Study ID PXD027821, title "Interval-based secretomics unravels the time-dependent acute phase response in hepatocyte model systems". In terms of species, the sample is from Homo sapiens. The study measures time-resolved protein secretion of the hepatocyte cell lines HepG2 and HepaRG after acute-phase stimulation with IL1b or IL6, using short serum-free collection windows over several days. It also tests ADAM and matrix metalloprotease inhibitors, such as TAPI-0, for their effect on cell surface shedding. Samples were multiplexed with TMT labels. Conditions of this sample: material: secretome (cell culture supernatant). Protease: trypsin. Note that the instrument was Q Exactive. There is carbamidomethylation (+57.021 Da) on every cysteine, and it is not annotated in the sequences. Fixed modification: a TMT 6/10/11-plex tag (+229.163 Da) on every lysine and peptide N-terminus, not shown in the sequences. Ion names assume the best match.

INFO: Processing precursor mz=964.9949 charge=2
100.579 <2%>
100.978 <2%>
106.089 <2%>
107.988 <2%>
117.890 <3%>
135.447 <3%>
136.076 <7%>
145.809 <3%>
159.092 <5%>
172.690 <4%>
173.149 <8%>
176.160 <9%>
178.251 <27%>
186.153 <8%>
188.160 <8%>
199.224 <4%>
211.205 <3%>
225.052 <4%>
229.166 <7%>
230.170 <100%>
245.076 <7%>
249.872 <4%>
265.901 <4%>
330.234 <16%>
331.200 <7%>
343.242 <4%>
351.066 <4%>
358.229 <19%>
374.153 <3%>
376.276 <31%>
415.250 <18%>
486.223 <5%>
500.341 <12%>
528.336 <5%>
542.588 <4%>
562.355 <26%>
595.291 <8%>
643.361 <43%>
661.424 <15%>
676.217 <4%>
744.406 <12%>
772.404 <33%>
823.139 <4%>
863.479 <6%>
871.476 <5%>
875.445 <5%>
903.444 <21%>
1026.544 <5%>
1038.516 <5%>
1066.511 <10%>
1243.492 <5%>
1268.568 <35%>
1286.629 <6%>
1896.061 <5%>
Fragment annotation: 136.076 -> immonium Y, 159.092 -> immonium W, 230.170 -> intact tag, 245.076 -> internal DE, 330.234 -> a1, 358.229 -> b1, 376.276 -> y1, 415.250 -> b2, 500.341 -> a3, 528.336 -> b3, 562.355 -> y2, 643.361 -> b4, 661.424 -> y3, 744.406 -> a5, 772.404 -> b5, 863.479 -> y5, 875.445 -> a6, 903.444 -> b6, 1026.544 -> y6, 1038.516 -> a7, 1066.511 -> b7, 1268.568 -> b9, 1286.629 -> y8
Interpretation: QGLDEMYSDVWK (high)
PTMs: only the fixed ones
Chemical formula: C81[13C]8H135N17[15N]2O26S
Calculated mass: 1927.9755 Da
Matched intensity: 73%
Bonds covered: 10 of 11
Protein: RUN and FYVE domain-containing protein 1 (RUFY1, Q96T51)
Location: 394-405
Organism: Homo sapiens